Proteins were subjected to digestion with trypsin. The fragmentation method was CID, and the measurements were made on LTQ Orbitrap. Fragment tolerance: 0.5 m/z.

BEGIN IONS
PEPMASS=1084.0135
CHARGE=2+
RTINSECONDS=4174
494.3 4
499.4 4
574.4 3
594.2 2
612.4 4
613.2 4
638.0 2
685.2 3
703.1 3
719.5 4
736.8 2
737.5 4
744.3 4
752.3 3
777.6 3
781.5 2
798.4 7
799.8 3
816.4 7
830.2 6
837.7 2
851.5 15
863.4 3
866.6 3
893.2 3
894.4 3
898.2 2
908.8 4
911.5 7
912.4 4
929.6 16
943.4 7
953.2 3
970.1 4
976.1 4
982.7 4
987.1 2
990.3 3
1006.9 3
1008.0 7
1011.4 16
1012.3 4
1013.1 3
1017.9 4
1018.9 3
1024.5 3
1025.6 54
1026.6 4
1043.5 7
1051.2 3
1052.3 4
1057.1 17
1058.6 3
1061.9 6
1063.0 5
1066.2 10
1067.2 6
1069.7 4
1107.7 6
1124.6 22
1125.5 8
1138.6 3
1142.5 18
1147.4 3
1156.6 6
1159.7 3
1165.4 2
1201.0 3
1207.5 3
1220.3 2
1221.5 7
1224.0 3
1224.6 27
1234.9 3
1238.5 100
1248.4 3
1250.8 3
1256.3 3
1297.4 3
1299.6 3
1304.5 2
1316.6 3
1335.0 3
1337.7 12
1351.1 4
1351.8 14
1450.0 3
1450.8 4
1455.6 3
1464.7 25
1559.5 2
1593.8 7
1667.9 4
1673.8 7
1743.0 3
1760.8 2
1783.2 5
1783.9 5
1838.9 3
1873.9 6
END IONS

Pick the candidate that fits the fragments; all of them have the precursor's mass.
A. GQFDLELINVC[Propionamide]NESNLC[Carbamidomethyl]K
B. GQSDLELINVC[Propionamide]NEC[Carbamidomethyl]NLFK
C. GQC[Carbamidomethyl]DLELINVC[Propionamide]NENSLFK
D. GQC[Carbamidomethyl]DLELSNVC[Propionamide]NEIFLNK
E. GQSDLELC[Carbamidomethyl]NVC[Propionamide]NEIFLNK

GQC[Carbamidomethyl]DLELINVC[Propionamide]NENSLFK (C).

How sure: fairly high
Annotation: y4+ (494.3), b5+ (574.4), b6-H2O+ (685.2), y6-H2O+ (719.5), y6+ (737.5), b7-H2O+ (798.4), b7+ (816.4), y7+ (851.5), b8+ (929.6), y8+ (1025.6), b9+ (1043.5), y9+ (1124.6), b10+ (1142.5), y10+ (1238.5), b11-NH3+ (1299.6), b11+ (1316.6), y11+ (1351.8), y12+ (1464.7), y13+ (1593.8), b14+ (1673.8), b15+ (1760.8), b16+ (1873.9)